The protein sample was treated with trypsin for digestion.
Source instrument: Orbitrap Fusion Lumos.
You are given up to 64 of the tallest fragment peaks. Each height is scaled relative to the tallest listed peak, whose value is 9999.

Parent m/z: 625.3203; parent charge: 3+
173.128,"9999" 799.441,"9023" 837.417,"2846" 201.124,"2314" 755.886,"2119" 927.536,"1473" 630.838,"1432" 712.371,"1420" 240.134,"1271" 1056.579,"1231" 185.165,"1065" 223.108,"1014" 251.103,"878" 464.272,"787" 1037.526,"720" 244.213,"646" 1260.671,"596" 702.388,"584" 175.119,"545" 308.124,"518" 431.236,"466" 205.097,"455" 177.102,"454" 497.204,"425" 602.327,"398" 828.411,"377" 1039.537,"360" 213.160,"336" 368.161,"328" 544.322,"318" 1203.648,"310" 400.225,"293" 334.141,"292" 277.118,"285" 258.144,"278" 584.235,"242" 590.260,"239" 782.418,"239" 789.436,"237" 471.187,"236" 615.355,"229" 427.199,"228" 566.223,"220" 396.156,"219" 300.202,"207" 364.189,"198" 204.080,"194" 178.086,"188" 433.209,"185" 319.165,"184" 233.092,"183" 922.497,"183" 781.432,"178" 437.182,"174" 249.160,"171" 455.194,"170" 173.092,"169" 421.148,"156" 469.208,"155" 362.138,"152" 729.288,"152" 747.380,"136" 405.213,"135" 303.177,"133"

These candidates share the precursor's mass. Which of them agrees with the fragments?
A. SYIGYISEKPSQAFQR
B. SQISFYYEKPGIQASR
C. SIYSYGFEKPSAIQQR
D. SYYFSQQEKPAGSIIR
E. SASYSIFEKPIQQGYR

Option C: SIYSYGFEKPSAIQQR. Count of matched b and y ions: 5 for A, 1 for B, 20 for C, 2 for D and 2 for E.

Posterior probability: 99%
Peak identities: 173.128 a2+; 799.441 y7+; 837.417 y14++; 201.124 b2+; 755.886 y13++; 927.536 y8+; 630.838 y11++; 712.371 y12++; 240.134 int. EK-H2O; 1056.579 y9+; 223.108 int. YS-CO; 251.103 int. YS; 464.272 y8++; 1260.671 y11+; 702.388 y6+; 175.119 y1+; 308.124 int. SYG; 431.236 y3+; 205.097 int. GF; 177.102 int. GF-CO; 497.204 int. YGFE; 602.327 y10++; 828.411 y14-H2O++; 368.161 int. YGF; 544.322 y4+; 1203.648 y10+; 400.225 y7++; 334.141 int. GFE; 277.118 int. FE; 258.144 int. EK; 782.418 y7-NH3+; 471.187 int. YSYG; 615.355 y5+; 364.189 b3+; 433.209 b4-H2O+; 233.092 int. YS-H2O; 781.432 y7-H2O+; 455.194 int. SYGF; 405.213 int. FEK; 303.177 y2+